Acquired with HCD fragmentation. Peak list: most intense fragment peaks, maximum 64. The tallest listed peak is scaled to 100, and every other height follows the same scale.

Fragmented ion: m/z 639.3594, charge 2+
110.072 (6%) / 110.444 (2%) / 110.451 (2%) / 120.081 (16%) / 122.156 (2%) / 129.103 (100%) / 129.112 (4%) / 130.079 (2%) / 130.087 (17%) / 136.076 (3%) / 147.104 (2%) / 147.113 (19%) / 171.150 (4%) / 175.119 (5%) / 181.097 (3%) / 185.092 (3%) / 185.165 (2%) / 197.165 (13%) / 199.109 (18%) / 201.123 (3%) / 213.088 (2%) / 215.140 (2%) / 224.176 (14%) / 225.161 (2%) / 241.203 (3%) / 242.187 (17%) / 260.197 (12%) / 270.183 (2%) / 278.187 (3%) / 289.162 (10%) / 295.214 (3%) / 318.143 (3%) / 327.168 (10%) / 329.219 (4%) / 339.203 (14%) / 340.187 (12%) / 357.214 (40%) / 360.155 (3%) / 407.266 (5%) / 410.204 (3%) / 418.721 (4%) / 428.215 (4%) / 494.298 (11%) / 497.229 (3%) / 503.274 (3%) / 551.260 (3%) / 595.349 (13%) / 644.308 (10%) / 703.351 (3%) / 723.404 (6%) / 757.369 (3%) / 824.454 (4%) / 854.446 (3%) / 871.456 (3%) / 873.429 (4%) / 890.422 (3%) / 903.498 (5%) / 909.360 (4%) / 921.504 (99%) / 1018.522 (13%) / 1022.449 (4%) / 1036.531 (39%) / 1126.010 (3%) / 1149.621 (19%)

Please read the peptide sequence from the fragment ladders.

Precursor at m/z 639.3594 and 2+, hence neutral mass 1276.704 Da.

From a start of water plus a proton (19.018), the y ions read from the C-terminal end:
y1 147.113: +128.095 = K
y2 260.197: +113.084 = L/I
y3 407.266: +147.069 = F
y4 494.298: +87.032 = S
y5 595.349: +101.051 = T
y6 723.404: +128.055 = Q
y7 824.454: +101.050 = T
y8 921.504: +97.050 = P
y9 1036.531: +115.027 = D
y10 1149.621: +113.090 = L/I
Last y -> MH+ (whole peptide): 128.09 = K

Stepping through the b ions from the N-terminus, beginning from a proton (1.007):
b2 242.187: +241.180 = a gap that may be K + L/I (this step gives no order)
b3 357.214: +115.027 = D
b? 871.456: +514.242 = an open gap
b? 1018.522: +147.066 = F
Beyond the last b ion, up to the whole peptide (MH+, less water): 241.18 = a gap that may be K + L/I (this step gives no order)

We match the spectrum to KLDPTQTSFLK, calculated mass 1276.703 Da. The mass differences alone cannot distinguish L from I.

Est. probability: 99%
Peak annotations: 120.081 immonium F | 129.103 y1-H2O | 130.087 y1-NH3 | 147.113 y1 | 181.097 PT-H2O internal | 185.092 DP-CO internal | 199.109 PT internal | 213.088 DP internal | 224.176 b2-H2O | 225.161 b2-NH3 | 242.187 b2 | 260.197 y2 | 327.168 PTQ internal | 329.219 a3 | 339.203 b3-H2O | 340.187 b3-NH3 | 357.214 b3 | 407.266 y3 | 428.215 PTQT internal | 494.298 y4 | 595.349 y5 | 723.404 y6 | 824.454 y7 | 871.456 b8 | 903.498 y8-H2O | 921.504 y8 | 1018.522 b9 | 1036.531 y9 | 1149.621 y10